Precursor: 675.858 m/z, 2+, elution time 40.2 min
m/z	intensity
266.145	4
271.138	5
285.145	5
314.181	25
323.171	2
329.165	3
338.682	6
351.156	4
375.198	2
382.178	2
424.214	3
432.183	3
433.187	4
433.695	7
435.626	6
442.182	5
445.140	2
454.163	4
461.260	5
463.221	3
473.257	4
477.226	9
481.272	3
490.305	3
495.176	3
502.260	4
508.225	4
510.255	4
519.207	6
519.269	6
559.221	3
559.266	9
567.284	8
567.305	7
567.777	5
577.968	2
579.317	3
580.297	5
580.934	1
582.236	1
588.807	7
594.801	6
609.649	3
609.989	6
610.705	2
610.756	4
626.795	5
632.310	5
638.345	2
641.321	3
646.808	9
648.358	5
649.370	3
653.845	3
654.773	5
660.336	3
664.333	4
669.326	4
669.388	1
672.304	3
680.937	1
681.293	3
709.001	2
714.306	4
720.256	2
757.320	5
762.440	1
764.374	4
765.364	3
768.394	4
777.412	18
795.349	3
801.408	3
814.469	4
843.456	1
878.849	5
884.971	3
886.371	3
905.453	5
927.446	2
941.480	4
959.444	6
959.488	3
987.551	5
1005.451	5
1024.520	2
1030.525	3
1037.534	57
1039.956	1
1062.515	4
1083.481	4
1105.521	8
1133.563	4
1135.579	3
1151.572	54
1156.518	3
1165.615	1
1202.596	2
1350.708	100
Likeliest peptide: AKNPYTPADFVK
Estimated probability: 99%
Alternative assignments: none
Mods: none
Elemental formula: C63H95N15O18
Calculated mass: 1349.6980 Da
Intensity explained: 48%
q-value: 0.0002
Protein's organism: Flavobacterium johnsoniae
Precursor neutral mass: 1349.701 Da
Annotated peaks: precursor 1350.708, y9 1037.534, y10 1151.572, b3 314.181, y7 777.412, y10-H2O^2 567.284, b10 1105.521, y6^2 338.682, y9^2 519.269, y10-NH3^2 567.777, y9-H2O^2 510.255, y10-H2O 1133.563, y5 579.317

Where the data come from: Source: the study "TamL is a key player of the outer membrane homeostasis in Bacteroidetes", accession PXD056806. organism=Flavobacterium johnsoniae. Experimental condition: medium: CYE medium. The sample was digested using trypsin. What were the spectra measured on? timsTOF Pro.